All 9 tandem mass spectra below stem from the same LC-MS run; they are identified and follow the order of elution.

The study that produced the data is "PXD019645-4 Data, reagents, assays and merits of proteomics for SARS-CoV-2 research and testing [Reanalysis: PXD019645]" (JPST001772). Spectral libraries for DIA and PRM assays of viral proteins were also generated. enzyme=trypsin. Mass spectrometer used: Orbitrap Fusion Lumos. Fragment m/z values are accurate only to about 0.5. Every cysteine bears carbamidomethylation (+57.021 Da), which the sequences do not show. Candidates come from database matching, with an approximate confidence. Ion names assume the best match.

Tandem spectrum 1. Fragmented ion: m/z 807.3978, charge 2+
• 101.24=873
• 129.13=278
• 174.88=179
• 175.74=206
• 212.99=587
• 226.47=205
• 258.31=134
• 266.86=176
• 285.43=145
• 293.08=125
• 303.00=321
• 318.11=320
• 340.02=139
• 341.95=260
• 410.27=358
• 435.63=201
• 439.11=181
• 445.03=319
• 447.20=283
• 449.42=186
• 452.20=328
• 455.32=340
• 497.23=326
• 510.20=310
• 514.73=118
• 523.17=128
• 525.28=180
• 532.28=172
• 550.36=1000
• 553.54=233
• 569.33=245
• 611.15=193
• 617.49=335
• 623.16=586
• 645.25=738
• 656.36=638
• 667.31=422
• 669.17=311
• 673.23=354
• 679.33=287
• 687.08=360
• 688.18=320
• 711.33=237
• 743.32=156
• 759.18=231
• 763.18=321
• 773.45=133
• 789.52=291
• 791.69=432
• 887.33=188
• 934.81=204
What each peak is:
645.25 y6
759.18 y7 +N
887.33 y8 +K
550.36 y10^2+ +PD
569.33 b11^2+
497.23 b5-H2O
174.88 b2 or y1
303.00 b3 or y2
656.36 y12^2+ or b13^2+
Peptide candidates:
1. SSQPDPDKNPASSKR (99%)
Formula: C65H108N22O26
Theoretical neutral mass: 1612.7805 Da
Error: +0.3 ppm
Cleavages seen: 5 of 14
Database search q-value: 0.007

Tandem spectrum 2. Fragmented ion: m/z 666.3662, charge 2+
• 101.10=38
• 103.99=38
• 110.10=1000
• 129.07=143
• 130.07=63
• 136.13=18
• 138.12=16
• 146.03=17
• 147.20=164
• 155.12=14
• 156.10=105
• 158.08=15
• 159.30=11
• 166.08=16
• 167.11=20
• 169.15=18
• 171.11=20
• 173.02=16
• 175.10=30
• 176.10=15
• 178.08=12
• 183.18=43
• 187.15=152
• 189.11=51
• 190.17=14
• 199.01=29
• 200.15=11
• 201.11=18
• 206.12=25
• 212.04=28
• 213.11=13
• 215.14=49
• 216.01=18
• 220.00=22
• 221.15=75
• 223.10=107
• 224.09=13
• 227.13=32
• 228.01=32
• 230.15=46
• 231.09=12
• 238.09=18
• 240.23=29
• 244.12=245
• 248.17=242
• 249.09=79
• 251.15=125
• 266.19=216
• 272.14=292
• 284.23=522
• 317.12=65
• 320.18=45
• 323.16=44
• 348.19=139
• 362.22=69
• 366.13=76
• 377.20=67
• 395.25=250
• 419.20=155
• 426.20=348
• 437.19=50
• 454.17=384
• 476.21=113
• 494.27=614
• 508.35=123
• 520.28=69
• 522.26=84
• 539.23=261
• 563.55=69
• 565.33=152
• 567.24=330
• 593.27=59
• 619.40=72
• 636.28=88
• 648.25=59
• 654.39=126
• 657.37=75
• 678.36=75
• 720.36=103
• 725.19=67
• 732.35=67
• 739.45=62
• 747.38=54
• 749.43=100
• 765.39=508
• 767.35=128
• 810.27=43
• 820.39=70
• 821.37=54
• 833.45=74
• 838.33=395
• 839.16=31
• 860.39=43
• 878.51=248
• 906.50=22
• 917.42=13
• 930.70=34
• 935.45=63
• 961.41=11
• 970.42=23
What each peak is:
147.20 y1 +K
284.23 y2 +H
494.27 y4 +PI
565.33 y5 +A
678.36 y6 +L
765.39 y7 +S
878.51 y8 +I
508.35 y9^2+ +H
189.11 b2 +MG
317.12 b3 +Q
454.17 b4 +H
567.24 b5 +I
654.39 b6 +S
767.35 b7 +L
838.33 b8 +A
935.45 b9 +P
129.07 y1-H2O
266.19 y2-H2O
476.21 y4-H2O
747.38 y7-H2O
171.11 b2-H2O
437.19 b4-NH3
636.28 b6-H2O
749.43 b7-H2O
820.39 b8-H2O
426.20 a4
539.23 a5
657.37 precursor-H2O^2+
110.10 imm(H)
839.16 b8 iso1
Peptide candidates:
1. MGQHISLAPIHK (99%)
Formula: C59H98N18O15S
Theoretical neutral mass: 1330.7180 Da
Error: -0.1 ppm
Cleavages seen: 10 of 11
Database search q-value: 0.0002

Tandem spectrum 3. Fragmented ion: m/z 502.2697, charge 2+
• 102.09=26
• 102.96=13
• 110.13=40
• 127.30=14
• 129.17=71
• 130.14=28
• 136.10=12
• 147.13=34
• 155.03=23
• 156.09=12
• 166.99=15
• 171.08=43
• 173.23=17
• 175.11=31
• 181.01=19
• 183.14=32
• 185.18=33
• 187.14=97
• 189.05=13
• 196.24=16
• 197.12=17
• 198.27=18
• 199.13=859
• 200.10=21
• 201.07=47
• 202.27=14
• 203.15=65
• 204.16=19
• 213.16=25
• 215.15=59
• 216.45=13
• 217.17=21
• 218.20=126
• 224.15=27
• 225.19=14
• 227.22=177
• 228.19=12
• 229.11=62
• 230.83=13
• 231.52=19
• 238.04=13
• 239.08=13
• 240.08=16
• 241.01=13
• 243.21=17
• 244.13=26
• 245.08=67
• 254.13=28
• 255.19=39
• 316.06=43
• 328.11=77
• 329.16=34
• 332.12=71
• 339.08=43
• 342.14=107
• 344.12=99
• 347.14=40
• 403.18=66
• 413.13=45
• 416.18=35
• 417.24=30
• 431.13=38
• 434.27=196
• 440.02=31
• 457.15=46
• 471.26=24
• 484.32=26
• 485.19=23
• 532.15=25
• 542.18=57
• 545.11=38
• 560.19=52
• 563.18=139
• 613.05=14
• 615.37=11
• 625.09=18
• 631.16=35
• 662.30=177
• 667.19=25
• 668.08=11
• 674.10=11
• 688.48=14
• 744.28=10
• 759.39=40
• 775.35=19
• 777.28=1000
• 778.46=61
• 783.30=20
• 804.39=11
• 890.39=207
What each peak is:
147.13 y1 +K
218.20 y2 +A
347.14 y3 +E
434.27 y4 +S
563.18 y5 +E
662.30 y6 +V
777.28 y7 +D
890.39 y8 +L
227.22 b2 +LL
342.14 b3 +D
201.07 y2-NH3
416.18 y4-H2O
759.39 y7-H2O
199.13 a2
778.46 y7 iso1
Peptide candidates:
1. LLDVESEAK (99%)
Formula: C43H74N10O17
Theoretical neutral mass: 1002.5233 Da
Error: +1.5 ppm
Cleavages seen: 8 of 8
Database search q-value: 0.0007

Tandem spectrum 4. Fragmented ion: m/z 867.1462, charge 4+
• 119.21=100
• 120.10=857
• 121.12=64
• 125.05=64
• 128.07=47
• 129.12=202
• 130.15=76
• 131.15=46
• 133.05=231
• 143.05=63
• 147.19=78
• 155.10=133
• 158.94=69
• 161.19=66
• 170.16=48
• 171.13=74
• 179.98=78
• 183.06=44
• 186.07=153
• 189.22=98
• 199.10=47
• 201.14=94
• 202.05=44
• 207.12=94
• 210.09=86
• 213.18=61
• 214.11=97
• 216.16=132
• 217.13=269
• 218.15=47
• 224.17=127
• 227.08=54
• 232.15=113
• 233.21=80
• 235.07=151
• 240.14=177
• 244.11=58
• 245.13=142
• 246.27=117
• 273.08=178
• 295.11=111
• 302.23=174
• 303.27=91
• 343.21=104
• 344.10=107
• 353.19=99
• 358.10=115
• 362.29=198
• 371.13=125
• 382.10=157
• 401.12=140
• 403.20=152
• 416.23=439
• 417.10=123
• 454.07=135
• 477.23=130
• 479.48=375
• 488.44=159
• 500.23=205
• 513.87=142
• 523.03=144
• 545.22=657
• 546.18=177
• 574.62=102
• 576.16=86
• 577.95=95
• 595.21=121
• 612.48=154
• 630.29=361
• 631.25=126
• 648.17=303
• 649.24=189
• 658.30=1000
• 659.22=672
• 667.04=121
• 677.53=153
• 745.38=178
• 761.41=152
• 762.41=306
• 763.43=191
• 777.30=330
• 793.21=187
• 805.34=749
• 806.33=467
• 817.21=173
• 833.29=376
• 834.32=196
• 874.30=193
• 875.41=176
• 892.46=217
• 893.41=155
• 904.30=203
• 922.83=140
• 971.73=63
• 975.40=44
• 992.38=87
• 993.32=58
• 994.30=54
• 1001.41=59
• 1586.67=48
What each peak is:
147.19 y1 +K
362.29 y3 +SK
477.23 y4 +D
762.41 y7 +NGN
833.29 y8 +A
904.30 y9 +A
793.21 y16^2+
922.83 y18^2+ +FI
971.73 y19^2+ +P
214.11 b2 +RG
416.23 b4 +SD
545.22 b5 +E
658.30 b6 +L
805.34 b7 +F
403.20 b7^2+
892.46 b8 +S
677.53 b12^2+
745.38 y7-NH3
874.30 b8-H2O
975.40 b9-H2O
186.07 a2
129.12 a1 or y1-H2O
273.08 a3 or b5^2+
630.29 y6-H2O or a6
648.17 y6 or y19^3+
120.10 imm(F)
417.10 b4 iso1
546.18 b5 iso1
763.43 y7 iso1
806.33 b7 iso1
834.32 y8 iso1
893.41 b8 iso1
Peptide candidates:
1. RGSDELFSTCVTNGPFIM(ox)SSNSASAANGNDSKK (99%)
Formula: C141H225N43O55S2
Theoretical neutral mass: 3464.5573 Da
Error: -0.5 ppm
Cleavages seen: 16 of 32
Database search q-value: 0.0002

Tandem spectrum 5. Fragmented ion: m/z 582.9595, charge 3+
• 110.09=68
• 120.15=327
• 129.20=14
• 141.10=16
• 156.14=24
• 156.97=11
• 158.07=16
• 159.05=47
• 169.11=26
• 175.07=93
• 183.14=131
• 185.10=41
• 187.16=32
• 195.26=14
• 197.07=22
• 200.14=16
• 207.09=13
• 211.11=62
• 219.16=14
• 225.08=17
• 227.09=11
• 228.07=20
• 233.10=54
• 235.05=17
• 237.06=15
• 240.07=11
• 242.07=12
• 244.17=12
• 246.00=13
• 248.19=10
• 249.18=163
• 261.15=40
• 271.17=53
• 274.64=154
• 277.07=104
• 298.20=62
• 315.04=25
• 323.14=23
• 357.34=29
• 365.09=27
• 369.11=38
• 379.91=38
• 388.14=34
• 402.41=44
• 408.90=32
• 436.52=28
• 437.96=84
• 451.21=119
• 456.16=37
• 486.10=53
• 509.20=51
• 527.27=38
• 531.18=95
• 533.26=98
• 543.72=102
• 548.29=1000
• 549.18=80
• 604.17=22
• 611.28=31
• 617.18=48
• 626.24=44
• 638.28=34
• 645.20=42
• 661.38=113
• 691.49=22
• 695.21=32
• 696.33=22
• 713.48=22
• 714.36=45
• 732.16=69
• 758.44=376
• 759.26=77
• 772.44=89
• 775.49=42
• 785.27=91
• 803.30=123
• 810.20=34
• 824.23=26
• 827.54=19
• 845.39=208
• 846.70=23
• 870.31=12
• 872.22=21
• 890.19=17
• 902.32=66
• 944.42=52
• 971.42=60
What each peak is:
175.07 y1 +R
451.21 y3 +YL
548.29 y4 +P
274.64 y4^2+
661.38 y5 +L
758.44 y6 +P
845.39 y7 +S
944.42 y8 +V
277.07 b2 +FE
645.20 b5 +ACH
732.16 b6 +S
803.30 b7 +A
902.32 b8 +V
543.72 b10^2+ +SP
271.17 y2-NH3
531.18 y4-NH3
785.27 b7-H2O
249.18 a2
110.09 imm(H)
120.15 imm(F)
549.18 y4 iso1
759.26 y6 iso1
Peptide candidates:
1. FEACHSAVSPLPYLR (99%)
Formula: C79H119N21O22S
Theoretical neutral mass: 1745.8559 Da
Error: +0.4 ppm
Cleavages seen: 10 of 14
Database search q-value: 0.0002

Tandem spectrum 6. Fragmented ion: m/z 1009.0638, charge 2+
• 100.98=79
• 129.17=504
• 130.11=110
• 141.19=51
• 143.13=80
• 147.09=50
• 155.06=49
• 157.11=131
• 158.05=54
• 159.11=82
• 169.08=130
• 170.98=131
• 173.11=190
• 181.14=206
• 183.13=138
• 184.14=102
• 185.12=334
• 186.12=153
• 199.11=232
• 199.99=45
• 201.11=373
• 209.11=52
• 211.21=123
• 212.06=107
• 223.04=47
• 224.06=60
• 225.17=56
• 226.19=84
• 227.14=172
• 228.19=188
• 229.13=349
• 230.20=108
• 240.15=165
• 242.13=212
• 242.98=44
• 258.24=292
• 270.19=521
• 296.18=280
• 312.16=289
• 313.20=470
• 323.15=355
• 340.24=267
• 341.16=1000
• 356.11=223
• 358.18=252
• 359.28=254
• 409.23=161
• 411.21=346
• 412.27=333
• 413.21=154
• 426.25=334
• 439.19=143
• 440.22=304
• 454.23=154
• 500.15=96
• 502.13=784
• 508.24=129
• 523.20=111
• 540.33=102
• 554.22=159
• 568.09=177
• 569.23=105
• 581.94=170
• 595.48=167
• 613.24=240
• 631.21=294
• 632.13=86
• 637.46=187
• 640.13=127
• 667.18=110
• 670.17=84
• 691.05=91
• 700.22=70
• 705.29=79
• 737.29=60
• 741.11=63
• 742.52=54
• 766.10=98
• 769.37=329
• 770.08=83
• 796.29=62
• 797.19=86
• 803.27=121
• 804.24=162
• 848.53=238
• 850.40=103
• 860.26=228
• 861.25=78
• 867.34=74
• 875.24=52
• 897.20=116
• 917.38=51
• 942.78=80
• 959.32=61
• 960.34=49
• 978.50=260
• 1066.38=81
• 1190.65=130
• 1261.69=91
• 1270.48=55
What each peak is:
500.15 y4
637.46 y5 +H
850.40 y7 +NV
978.50 y9 +GA
1190.65 y11 +PD
1261.69 y12 +A
185.12 b2 +AL
359.28 b4 +SS
341.16 b4-H2O
454.23 b5-H2O
157.11 a2 or y1-H2O
Peptide candidates:
1. ALSSIQGVAPDGANVHLIVR (90%)
Formula: C88H149N27O27
Theoretical neutral mass: 2016.1116 Da
Error: +0.7 ppm
Cleavages seen: 8 of 19
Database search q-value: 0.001

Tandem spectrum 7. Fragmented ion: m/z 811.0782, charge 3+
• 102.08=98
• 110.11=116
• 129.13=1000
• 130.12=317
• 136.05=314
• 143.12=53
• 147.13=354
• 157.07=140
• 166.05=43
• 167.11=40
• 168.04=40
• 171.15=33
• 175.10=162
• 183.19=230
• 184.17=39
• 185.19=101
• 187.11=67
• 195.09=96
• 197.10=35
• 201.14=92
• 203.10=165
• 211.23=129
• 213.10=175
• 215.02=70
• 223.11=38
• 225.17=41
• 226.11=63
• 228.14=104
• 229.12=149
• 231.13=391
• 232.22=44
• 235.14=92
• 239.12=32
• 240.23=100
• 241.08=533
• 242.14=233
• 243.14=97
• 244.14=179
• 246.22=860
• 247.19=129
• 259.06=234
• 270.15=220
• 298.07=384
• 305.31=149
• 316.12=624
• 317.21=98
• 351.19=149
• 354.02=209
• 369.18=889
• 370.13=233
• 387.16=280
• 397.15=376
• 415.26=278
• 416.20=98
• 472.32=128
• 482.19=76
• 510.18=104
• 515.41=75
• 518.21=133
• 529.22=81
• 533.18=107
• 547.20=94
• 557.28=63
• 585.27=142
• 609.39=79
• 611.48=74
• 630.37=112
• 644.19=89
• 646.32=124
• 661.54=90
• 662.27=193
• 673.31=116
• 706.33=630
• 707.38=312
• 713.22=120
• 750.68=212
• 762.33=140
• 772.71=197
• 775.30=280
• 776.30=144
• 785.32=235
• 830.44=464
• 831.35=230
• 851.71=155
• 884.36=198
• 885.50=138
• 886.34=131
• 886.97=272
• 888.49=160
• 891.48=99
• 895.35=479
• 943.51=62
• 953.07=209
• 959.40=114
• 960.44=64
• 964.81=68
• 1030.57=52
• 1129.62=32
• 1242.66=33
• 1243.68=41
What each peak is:
147.13 y1 +K
246.22 y2 +V
630.37 y5 +RLD
830.44 y7 +AE
959.40 y8 +E
1030.57 y9 +A
1129.62 y10 +V
1242.66 y11 +I
750.68 y13^2+ +KE
851.71 y15^2+ +SD
895.35 y16^2+ +S
673.31 y18^3+ +ID
706.33 y19^3+ +V
259.06 b2 +EE
316.12 b3 +G
129.13 y1-H2O
228.14 y2-H2O
229.12 y2-NH3
943.51 y17-H2O^2+
241.08 b2-H2O
298.07 b3-H2O
397.15 b4-H2O
102.08 a1
231.13 a2
387.16 a4
415.26 b4 or y11^3+
831.35 y7 iso1
960.44 y8 iso1
Peptide candidates:
1. EEGVIDSSDKEIVAEAERLDVK (99%)
Formula: C102H171N27O41
Theoretical neutral mass: 2430.2126 Da
Error: +0.1 ppm
Cleavages seen: 14 of 21
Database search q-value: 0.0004

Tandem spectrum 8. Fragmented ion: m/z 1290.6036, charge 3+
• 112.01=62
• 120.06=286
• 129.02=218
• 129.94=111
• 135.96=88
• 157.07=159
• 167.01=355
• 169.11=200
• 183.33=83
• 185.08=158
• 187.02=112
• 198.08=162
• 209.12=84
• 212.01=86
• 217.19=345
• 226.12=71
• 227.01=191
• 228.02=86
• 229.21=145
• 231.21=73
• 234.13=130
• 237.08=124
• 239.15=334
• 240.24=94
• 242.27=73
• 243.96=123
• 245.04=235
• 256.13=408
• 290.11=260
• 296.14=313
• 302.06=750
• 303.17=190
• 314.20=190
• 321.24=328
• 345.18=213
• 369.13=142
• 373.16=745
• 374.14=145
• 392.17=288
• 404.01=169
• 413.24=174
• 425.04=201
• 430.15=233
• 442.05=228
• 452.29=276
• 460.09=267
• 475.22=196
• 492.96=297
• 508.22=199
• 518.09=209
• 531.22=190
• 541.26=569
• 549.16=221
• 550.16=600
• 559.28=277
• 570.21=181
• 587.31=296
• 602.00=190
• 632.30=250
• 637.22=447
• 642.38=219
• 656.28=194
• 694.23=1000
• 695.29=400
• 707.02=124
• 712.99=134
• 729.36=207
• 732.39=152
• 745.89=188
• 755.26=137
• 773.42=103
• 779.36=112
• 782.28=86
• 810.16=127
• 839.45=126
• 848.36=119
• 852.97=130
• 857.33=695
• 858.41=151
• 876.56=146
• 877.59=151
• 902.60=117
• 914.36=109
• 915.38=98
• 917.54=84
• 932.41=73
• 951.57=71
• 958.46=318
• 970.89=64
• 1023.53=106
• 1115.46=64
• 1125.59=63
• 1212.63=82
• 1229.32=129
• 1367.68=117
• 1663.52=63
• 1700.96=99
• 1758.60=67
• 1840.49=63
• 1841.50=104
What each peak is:
234.13 y2 +SK
321.24 y3 +S
392.17 y4 +A
550.16 y6 +GT
637.22 y7 +S
694.23 y8 +G
857.33 y9 +Y
958.46 y10 +T
256.13 b2 +VR
452.29 b4 +PV
729.36 b6 +YN
876.56 b7 +F
1023.53 b8 +F
475.22 y5-H2O
239.15 b2-NH3
587.31 a5
129.02 y1-H2O or b2^2+
120.06 imm(F)
135.96 imm(Y)
695.29 y8 iso1
Peptide candidates:
1. VRPVYNFFECENPSEPFGASVTIDGVTYGSGTASSK (90%)
Formula: C171H253N43O58S
Theoretical neutral mass: 3868.7890 Da
Error: -0.0 ppm
Cleavages seen: 13 of 35
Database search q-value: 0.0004

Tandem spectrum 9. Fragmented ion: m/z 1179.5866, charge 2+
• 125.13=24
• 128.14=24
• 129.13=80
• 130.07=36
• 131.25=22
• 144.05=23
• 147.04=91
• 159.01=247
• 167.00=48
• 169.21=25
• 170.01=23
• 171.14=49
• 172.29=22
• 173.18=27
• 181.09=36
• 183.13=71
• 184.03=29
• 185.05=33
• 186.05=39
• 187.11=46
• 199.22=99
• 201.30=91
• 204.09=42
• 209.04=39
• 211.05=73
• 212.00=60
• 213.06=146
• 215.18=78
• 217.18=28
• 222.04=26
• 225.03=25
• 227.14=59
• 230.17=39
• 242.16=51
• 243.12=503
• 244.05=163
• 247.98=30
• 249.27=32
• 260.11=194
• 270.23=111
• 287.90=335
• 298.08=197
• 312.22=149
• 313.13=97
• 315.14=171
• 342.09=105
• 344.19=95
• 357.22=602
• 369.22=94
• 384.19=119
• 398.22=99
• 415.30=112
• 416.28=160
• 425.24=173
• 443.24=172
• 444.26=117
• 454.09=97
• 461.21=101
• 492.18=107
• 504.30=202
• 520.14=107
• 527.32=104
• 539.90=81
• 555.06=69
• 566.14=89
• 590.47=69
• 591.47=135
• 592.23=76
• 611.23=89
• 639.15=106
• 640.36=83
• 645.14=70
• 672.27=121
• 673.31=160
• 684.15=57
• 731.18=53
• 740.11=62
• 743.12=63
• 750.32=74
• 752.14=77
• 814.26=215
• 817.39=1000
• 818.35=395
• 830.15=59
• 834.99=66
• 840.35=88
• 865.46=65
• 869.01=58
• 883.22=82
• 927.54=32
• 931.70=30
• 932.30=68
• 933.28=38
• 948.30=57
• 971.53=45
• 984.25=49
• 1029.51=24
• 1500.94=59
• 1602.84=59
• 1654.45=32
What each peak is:
147.04 y1 +K
260.11 y2 +L
357.22 y3 +P
504.30 y4 +F
591.47 y5 +S
817.39 y7 +PE
1029.51 y9 +PD
865.46 y15^2+
243.12 b2 +LE
342.09 b3 +V
443.24 b4 +T
129.13 y1-H2O
242.16 y2-H2O
225.03 b2-H2O
425.24 b4-H2O
611.23 b5-H2O
840.35 b7-H2O
215.18 a2
415.30 a4
927.54 a8
159.01 imm(W)
818.35 y7 iso1
Peptide candidates:
1. LEVTWQTPSTWPDPESFPLK (99%)
Formula: C111H160N24O33
Theoretical neutral mass: 2357.1580 Da
Error: +0.3 ppm
Cleavages seen: 11 of 19
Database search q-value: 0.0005